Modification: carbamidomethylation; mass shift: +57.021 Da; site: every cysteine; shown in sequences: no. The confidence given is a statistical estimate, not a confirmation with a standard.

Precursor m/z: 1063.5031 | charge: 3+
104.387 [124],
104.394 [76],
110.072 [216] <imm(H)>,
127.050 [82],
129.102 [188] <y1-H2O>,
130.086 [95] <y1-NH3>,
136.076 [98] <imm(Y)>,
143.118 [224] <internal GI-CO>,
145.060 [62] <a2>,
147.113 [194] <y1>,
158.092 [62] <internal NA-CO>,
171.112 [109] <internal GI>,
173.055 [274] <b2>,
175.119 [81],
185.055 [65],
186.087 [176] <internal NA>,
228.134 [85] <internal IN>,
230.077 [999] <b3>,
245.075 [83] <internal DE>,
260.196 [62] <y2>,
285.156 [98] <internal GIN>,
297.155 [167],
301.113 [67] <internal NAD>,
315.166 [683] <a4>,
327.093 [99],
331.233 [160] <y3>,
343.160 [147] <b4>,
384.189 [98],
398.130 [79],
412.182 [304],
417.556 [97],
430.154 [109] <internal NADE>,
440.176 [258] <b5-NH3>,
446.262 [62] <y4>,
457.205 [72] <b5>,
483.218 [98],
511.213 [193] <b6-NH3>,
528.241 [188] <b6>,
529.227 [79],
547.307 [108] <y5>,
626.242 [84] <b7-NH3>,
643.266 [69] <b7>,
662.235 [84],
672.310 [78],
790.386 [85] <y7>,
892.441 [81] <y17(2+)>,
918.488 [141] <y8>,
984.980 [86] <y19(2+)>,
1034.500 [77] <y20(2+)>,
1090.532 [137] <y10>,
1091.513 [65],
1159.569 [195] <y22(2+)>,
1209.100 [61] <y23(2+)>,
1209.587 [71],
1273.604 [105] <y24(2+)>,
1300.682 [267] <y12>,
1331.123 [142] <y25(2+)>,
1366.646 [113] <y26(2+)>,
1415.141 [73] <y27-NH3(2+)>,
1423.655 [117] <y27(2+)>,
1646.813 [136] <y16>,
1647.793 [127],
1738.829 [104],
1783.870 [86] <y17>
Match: N(+0.98)GGINADEVSYVNAHGTSTPLGDKNETDALK 85%; else other 15%
Modified residues: deamidation on N1
Calculated mass: 3187.4905 Da
Bonds covered: 21 of 30
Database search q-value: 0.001
Species: Bordetella bronchiseptica
Residues the ladder does not order: N1-G2, S10-Y11, N13-A14, G16-T19, P20-L21, G22-D23, N25-E26

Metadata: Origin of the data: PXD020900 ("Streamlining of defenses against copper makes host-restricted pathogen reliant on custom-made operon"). The sample analysed here came from Bordetella bronchiseptica. Experimental condition: material: cells; medium: Stainer-Scholte medium. Enzyme: trypsin. MS instrument: Q Exactive.